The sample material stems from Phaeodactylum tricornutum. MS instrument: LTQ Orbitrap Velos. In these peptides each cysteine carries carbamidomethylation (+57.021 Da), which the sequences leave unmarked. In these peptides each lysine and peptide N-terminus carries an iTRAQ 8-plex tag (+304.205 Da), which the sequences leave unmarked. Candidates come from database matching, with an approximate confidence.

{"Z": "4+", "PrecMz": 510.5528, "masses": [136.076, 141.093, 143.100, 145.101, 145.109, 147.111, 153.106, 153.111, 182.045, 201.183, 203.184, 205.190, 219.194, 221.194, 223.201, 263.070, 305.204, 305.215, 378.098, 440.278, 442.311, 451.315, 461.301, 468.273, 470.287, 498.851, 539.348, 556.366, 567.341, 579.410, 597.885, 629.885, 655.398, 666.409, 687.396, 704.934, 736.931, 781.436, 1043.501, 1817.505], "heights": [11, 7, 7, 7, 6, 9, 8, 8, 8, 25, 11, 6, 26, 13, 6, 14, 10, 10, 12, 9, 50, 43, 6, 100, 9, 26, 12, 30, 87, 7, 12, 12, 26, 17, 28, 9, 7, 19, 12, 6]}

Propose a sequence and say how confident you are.
YVVDM(+15.99)DLKK
ID confidence: 99%

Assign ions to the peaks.
ion	m/z
imm. Y	136.076
internal DM(+15.99)	263.070
cleaved tag	305.215
internal DM(+15.99)D	378.098
a1	440.278
y2²⁺	442.311
y1	451.315
b1	468.273
y3²⁺	498.851
a2	539.348
y4²⁺	556.366
b2	567.341
y5-CH4SO²⁺	597.885
y5²⁺	629.885
y6-CH4SO²⁺	655.398
b3	666.409
y6²⁺	687.396
y7-CH4SO²⁺	704.934
y7²⁺	736.931
b4	781.436
b6	1043.501